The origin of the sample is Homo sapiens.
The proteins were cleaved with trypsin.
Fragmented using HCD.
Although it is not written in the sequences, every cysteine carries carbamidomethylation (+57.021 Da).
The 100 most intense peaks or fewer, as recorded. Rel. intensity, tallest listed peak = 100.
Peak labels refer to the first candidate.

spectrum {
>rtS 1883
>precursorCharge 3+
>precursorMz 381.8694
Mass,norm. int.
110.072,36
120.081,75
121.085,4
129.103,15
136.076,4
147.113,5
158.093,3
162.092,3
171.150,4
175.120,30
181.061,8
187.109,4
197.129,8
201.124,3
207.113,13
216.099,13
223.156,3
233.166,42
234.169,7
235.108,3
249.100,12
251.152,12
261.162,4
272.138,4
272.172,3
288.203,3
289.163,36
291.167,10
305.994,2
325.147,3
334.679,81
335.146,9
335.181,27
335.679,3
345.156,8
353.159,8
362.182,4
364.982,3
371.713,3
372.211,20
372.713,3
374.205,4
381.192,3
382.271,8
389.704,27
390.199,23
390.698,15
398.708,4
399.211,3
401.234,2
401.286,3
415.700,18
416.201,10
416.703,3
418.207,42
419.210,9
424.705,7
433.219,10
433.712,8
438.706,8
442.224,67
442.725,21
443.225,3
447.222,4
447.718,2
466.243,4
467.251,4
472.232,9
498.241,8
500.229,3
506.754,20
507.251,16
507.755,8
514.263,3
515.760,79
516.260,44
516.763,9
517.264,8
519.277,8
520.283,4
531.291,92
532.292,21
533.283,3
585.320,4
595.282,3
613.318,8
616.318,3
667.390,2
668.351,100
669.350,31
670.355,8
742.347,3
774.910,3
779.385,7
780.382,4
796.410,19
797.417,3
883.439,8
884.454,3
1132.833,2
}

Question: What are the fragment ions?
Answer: imm(H) 110.072, imm(F) 120.081, imm(F) isotope 121.085, y1-NH3 158.093, y1 175.120, internal FS-CO 207.113, internal SQ 216.099, internal HL-CO 223.156, a2 233.166, a2 isotope 234.169, internal FS 235.108, internal HL 251.152, b2 261.162, y2-NH3 272.138, y2 289.163, y5²⁺ 334.679, internal SQH-H2O 335.146, y5²⁺ isotope 335.181, y5²⁺ 2nd isotope 335.679, internal SQH 353.159, y6-NH3²⁺ 390.199, y6-NH3²⁺ isotope 390.698, y6²⁺ 398.708, y6²⁺ isotope 399.211, y3 418.207, y3 isotope 419.210, y7-H2O²⁺ 433.219, y7-NH3²⁺ 433.712, y7²⁺ 442.224, y7²⁺ isotope 442.725, y7²⁺ 2nd isotope 443.225, internal SQHL 466.243, internal FSQH 500.229, y8-H2O²⁺ 506.754, y8-H2O²⁺ isotope 507.251, y8-H2O²⁺ 2nd isotope 507.755, y4-NH3 514.263, y8²⁺ 515.760, y8²⁺ isotope 516.260, y8²⁺ 2nd isotope 516.763, y8²⁺ 3rd isotope 517.264, y4 531.291, y4 isotope 532.292, a5 585.320, b5 613.318, y5 668.351, y5 isotope 669.350, y5 2nd isotope 670.355, y6-NH3 779.385, y6-NH3 isotope 780.382, y6 796.410, y6 isotope 797.417, y7 883.439

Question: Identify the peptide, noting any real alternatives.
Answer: IFSQHLQ(deam)NR
ID confidence: 0.99

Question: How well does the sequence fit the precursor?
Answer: Against the calculated m/z of 381.8684, the error is +2.7 ppm.